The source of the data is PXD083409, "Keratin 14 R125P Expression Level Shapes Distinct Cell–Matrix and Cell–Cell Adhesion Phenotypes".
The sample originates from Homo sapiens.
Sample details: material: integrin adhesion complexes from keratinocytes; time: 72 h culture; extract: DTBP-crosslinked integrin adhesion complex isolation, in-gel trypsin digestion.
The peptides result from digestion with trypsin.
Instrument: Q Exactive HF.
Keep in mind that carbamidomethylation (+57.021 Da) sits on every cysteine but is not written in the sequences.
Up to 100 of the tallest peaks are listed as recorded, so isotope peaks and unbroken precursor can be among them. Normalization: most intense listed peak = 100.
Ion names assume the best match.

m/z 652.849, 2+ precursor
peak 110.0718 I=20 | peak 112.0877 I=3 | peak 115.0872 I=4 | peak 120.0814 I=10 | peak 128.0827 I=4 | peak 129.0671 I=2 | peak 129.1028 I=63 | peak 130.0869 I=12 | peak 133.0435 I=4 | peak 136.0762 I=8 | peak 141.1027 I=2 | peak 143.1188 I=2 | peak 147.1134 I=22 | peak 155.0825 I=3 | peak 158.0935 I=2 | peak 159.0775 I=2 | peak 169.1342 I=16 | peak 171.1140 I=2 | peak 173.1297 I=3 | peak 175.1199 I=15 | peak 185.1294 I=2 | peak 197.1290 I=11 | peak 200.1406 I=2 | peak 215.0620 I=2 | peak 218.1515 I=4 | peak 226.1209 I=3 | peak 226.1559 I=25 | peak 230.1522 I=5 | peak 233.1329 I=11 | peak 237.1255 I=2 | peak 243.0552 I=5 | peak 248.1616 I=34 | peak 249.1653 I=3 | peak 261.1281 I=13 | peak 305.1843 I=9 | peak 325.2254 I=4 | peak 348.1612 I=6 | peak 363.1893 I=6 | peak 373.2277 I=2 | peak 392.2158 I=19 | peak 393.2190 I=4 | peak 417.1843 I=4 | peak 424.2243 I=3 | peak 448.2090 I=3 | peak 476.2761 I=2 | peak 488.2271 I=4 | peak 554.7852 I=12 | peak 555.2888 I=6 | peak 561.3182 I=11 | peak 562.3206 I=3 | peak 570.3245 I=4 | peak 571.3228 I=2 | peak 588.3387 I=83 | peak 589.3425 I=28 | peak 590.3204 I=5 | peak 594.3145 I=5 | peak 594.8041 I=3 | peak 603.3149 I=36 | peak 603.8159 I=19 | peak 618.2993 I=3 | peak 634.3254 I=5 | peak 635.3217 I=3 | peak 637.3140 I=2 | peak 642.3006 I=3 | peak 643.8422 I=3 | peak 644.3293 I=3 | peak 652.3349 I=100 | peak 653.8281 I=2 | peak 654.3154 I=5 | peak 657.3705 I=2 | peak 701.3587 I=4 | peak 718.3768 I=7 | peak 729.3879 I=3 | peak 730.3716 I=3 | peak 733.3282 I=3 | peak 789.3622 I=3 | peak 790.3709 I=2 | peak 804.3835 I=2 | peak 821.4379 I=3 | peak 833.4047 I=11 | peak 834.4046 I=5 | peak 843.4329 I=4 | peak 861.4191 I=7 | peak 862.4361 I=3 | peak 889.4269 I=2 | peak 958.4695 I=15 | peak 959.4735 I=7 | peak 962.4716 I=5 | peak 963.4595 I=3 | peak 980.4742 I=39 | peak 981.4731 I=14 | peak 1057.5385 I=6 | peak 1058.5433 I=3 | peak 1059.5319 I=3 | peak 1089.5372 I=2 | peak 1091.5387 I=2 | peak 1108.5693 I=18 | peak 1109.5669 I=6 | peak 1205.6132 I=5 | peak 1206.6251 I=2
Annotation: 147.11 (y1 +K); 248.16 (y2 +T); 363.19 (y3 +D); 476.28 (y4 +L); 590.32 (y5 +N); 718.38 (y6 +Q); 833.40 (y7 +D); 980.47 (y8 +F); 1108.57 (y9 +K); 554.79 (y9++); 1205.61 (y10 +P); 603.31 (y10++); 197.13 (b2 +VP); 325.23 (b3 +K); 1057.54 (b9); 129.10 (y1-H2O); 130.09 (y1-NH3); 230.15 (y2-H2O); 962.47 (y8-H2O); 1091.54 (y9-NH3); 594.31 (y10-H2O++); 594.80 (y10-NH3++); 169.13 (a2); 643.84 (prec-H2O++); 644.33 (prec-NH3++); 373.23 (internal PKF); 120.08 (imm(F)); 249.17 (y2 isotope); 555.29 (y9++ isotope); 603.82 (y10++ isotope); 834.40 (y7 isotope); 981.47 (y8 isotope); 1058.54 (b9 isotope); 1109.57 (y9 isotope); 1206.63 (y10 isotope)
Proposed peptide: VPKFDQNLDTK
Estimated confidence: 99%
Modifications: none
Elemental formula: C58H93N15O19
Calculated monoisotopic mass: 1303.6772 Da
Explained intensity: 44%
Cleavages seen: 10 of 10
Measured neutral mass: 1303.683 Da
Order taken from the database: none